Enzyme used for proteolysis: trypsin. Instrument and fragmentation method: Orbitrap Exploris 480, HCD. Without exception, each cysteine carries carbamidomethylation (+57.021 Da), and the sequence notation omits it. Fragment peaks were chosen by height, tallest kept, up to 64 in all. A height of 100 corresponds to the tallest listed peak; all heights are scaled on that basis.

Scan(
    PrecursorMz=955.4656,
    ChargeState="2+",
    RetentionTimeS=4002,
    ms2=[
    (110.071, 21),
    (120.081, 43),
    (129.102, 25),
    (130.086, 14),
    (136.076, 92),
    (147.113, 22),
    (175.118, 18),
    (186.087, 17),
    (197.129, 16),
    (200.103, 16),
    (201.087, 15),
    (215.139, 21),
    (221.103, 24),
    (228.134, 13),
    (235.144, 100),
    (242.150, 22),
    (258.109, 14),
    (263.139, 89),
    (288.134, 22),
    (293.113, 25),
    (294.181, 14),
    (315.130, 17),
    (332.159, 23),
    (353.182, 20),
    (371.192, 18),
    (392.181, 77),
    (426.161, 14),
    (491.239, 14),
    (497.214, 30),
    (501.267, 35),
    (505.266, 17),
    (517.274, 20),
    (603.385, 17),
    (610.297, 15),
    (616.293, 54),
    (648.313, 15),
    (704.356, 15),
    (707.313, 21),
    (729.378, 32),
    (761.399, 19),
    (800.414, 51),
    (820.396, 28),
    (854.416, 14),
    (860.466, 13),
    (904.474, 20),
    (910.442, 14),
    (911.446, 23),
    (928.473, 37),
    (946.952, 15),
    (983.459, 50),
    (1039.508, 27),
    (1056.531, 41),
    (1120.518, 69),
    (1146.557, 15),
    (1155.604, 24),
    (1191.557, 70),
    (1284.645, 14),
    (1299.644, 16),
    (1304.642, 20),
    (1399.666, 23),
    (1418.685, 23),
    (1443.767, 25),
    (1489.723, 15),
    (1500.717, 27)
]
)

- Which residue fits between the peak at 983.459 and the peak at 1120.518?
  The gap comes to 137.059. The residue that fits is histidine (H), residue mass 137.059.

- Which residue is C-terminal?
  Arginine, i.e. R.

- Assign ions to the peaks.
  110.071 imm(H), 120.081 imm(F), 136.076 imm(Y), 175.118 y1, 315.130 int(EQG), 332.159 b3-H2O, 491.239 y4, 707.313 y6, 820.396 y7, 854.416 y15²⁺, 910.442 b9-NH3, 946.952 prec-NH3²⁺, 983.459 y8, 1120.518 y9, 1191.557 y10, 1304.642 y11, 1418.685 y12, 1489.723 y13

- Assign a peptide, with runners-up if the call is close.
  {"TTFAANLAHYLSEQGMR": "99%"}

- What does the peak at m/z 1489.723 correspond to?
  The peak at m/z 1489.723 is y13: the last 13 residues (ANLAHYLSEQGMR), charge 1+.

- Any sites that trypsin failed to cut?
  Missed cleavages: none.

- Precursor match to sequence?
  The calculated m/z is 955.4649, so the error is +0.7 ppm.